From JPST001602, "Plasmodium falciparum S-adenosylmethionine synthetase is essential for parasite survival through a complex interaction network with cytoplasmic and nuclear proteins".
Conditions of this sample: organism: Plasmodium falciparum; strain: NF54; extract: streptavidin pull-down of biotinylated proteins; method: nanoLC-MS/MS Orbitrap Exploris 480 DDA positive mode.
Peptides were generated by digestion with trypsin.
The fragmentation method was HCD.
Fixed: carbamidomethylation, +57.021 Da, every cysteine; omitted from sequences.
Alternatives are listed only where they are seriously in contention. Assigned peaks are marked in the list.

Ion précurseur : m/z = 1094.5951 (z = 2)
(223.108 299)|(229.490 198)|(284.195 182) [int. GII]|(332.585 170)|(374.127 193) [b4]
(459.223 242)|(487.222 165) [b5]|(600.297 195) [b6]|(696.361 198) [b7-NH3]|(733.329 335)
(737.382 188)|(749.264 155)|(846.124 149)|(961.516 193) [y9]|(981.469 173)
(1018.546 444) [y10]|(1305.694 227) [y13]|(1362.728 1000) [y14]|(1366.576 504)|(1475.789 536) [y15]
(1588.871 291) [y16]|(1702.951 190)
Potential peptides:
1. NSDGIILLGSSIGGSSIEDIIK (confidence 0.90)
PTMs: none | Error: +5.6 ppm | Explained intensity: 58% | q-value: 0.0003 | Measured neutral mass: 2187.176 Da